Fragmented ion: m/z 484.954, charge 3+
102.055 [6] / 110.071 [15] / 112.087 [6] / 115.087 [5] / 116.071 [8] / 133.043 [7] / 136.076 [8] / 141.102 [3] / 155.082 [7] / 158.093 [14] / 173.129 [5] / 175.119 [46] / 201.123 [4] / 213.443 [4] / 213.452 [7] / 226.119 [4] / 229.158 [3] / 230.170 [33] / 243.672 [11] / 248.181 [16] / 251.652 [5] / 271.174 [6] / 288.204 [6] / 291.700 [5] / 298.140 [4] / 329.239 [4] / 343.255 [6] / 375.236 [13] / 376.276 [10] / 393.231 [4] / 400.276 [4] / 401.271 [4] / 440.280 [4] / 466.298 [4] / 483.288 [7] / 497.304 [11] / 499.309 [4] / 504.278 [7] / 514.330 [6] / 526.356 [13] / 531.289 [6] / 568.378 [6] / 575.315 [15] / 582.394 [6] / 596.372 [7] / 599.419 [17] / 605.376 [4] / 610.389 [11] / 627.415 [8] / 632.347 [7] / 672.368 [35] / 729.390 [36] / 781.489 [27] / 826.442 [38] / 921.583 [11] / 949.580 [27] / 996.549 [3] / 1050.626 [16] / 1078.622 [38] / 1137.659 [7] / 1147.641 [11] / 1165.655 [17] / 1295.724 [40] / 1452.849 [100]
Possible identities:
  [+229.1629]-GR[+14.0157]GLPGPAESLR | 90%
PTMs: a TMT 6/10/11-plex tag on the N-terminus and methylation on R2 | Elemental formula: C60[13C]4H110N19[15N]O18 | Theoretical neutral mass: 1451.8412 Da | Matched intensity: 72% | Bond coverage: 10 of 11 | From protein: Proline and serine-rich protein 2 (PROSER2, Q86WR7) | Taxon: Homo sapiens | Observed mass: 1451.840 Da | Order taken from the database: G1-R2
Identified fragments:
* 102.055 = E immonium
* 112.087 = R-17 immonium
* 155.082 = int(PG)
* 158.093 = y1-17
* 173.129 = int(SL-28)
* 175.119 = y1
* 201.123 = int(SL)
* 226.119 = int(GPA)
* 229.158 = b2^2
* 230.170 = tag ion
* 271.174 = y2-17
* 288.204 = y2
* 298.140 = int(PAE)
* 375.236 = y3
* 440.280 = b2-17
* 497.304 = b3-17
* 504.278 = y4
* 514.330 = b3
* 575.315 = y5
* 599.419 = a4
* 610.389 = b4-17
* 627.415 = b4
* 672.368 = y6
* 729.390 = y7
* 781.489 = b6
* 826.442 = y8
* 921.583 = a8
* 949.580 = b8
* 996.549 = y10
* 1050.626 = a9
* 1078.622 = b9
* 1137.659 = a10
* 1147.641 = b10-18
* 1165.655 = b10
* 1452.849 = prec

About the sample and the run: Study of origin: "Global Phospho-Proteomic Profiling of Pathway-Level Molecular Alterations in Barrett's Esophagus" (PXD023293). Material from Homo sapiens was analysed. Conditions of this sample: material: esophageal biopsy; multiplexed: Barrett's esophagus, paired adjacent normal and non-Barrett's control biopsies. The digestion used trypsin. The instrument was Q Exactive HF-X. Peaks come from MaxQuant's processed lists, in which most multiply charged fragments are given as 1+.